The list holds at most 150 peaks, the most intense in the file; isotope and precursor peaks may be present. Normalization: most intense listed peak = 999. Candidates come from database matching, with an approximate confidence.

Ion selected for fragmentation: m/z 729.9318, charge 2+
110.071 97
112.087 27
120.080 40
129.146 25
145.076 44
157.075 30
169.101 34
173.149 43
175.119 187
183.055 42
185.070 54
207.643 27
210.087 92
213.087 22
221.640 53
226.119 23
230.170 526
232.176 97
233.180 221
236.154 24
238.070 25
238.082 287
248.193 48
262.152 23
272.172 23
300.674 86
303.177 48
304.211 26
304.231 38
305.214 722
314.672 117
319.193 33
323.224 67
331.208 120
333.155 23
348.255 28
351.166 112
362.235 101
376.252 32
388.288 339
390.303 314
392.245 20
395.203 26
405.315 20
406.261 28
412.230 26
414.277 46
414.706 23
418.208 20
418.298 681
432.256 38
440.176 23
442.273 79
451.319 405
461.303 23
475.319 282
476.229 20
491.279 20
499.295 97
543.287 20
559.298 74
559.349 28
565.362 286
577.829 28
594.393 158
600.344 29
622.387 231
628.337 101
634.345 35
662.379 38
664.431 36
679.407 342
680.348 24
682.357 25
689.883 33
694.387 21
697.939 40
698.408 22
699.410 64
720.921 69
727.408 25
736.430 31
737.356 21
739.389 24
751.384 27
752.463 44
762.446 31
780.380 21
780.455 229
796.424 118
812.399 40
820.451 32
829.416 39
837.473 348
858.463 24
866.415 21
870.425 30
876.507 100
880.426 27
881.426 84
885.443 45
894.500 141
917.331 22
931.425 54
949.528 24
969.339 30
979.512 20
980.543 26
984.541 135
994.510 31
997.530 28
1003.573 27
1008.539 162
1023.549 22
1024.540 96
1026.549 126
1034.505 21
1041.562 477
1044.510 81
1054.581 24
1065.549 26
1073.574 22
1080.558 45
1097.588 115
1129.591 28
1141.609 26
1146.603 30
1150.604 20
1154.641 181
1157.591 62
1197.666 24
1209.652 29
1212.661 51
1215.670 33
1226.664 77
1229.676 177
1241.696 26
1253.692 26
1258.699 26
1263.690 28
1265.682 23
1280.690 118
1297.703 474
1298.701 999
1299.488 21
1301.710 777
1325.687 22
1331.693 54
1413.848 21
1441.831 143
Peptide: [TMTpro]-LGFGTNNK[TMTpro] (0.99)
Intensity explained: 37%
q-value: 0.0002
Protein match: Peroxisomal N(1)-acetyl-spermine/spermidine oxidase (Paox, Q8C0L6)
Location: 308-315
Stretches of unproven order: none
Fragment annotation: y1 451.32, y2 565.36, y5 837.47, y6 984.54, y7 1041.56, b1 418.30, b2 475.32, b3 622.39, b4 679.41, b5 780.46, b6 894.50, b7 1008.54, y3-NH3 662.38, y5-NH3 820.45, y7-H2O 1023.55, y7-NH3 1024.54, b5-H2O 762.45, a1 390.30, a3 594.39, a5 752.46, a7 980.54, precursor-H2O^2 720.92, imm. F 120.08, tag ion 305.21

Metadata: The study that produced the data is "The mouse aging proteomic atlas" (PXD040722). The sample material stems from Mus musculus. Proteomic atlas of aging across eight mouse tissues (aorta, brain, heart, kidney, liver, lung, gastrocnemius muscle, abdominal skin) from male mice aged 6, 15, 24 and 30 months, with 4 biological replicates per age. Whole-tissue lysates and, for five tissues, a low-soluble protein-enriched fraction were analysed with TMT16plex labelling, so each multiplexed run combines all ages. The sample: strain: C57BL/6J; genotype: wild type; mixed in run: ages 6, 15, 24 and 30 months. Enzyme used for proteolysis: trypsin. The measurements were made on Orbitrap Fusion Lumos.